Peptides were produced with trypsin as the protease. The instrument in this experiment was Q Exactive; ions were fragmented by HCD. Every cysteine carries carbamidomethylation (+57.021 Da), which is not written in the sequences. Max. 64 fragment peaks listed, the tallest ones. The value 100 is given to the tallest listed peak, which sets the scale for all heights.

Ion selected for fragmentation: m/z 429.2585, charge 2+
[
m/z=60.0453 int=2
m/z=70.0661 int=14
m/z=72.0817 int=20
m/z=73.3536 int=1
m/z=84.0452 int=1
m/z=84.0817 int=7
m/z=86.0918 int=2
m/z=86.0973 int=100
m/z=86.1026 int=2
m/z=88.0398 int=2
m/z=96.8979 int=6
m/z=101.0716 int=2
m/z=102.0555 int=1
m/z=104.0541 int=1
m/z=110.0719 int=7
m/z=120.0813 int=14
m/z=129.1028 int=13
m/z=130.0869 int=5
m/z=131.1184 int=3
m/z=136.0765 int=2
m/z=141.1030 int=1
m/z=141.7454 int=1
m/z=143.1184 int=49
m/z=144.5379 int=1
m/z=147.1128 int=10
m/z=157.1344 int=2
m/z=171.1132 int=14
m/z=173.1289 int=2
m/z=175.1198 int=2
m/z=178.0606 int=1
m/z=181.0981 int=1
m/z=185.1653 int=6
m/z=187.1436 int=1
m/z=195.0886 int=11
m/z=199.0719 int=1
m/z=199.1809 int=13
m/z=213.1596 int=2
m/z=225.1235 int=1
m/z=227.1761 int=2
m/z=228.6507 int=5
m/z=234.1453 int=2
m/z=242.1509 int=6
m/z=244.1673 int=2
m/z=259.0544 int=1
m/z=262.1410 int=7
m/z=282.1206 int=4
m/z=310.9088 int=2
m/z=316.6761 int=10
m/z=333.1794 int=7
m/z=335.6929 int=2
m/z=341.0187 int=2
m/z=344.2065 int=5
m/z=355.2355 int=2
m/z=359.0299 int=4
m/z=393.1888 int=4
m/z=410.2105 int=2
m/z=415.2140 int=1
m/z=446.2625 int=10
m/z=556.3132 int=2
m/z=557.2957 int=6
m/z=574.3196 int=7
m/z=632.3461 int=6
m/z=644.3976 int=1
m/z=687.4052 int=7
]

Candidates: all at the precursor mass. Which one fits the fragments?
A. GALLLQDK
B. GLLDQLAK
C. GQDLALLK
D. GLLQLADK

GLLQLADK, option D. Matched b and y ions per candidate: 4 for A, 5 for B, 1 for C and 8 for D.

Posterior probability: 99%
Ion assignments: y1 = 147.1128, y2 = 262.1410, y3 = 333.1794, y4 = 446.2625, y5 = 574.3196, y6 = 687.4052, y6^2+ = 344.2065, b2 = 171.1132, y1-18 = 129.1028, y1-17 = 130.0869, y5-18 = 556.3132, y5-17 = 557.2957, y6-17^2+ = 335.6929, a2 = 143.1184, int. LL-28 = 199.1809, int. LL = 227.1761, int. LQ = 242.1509, int. LLQ = 355.2355, Imm-Q-17 = 84.0452, Imm-K-17 = 84.0817, Imm-L/I = 86.0973, Imm-D = 88.0398, Imm-Q = 101.0716